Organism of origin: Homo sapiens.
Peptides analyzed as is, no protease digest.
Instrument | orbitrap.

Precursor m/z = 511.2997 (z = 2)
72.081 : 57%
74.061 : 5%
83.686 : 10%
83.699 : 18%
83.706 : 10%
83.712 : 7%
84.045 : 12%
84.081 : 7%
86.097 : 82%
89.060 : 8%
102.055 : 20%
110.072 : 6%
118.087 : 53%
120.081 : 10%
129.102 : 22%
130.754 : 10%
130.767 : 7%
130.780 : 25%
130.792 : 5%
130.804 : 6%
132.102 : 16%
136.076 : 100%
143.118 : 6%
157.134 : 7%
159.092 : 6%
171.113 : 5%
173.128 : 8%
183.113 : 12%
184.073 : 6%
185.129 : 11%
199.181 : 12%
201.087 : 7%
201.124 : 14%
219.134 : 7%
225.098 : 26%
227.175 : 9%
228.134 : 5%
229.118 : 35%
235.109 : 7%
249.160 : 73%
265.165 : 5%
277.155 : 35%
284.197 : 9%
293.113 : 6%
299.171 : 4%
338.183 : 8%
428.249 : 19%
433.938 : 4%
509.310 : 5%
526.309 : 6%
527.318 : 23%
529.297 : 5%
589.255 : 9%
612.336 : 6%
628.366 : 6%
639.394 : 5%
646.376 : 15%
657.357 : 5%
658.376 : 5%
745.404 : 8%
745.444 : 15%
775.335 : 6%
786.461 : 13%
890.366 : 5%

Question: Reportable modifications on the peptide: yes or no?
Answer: Modifications to report: none.

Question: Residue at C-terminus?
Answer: V, that is, valine.

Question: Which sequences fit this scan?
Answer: YLVAEKVTV (prob. 0.99)

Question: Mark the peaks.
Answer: imm. V (72.081), imm. T (74.061), imm. E-H2O (84.045), imm. K-NH3 (84.081), imm. L/I (86.097), imm. E (102.055), y1 (118.087), imm. Y (136.076), internal VA-CO (143.118), internal VA (171.113), internal AE (201.087), y2-H2O (201.124), y2 (219.134), a2 (249.160), b2 (277.155), internal LVA (284.197), internal VAEK (428.249), y6-H2O (628.366), y6 (646.376), y7 (745.444)

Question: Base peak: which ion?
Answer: The peak at m/z 136.076 belongs to imm. Y, i.e. the immonium ion of tyrosine.

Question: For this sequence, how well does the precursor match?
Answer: The error is -0.7 ppm relative to the theoretical m/z of 511.3001.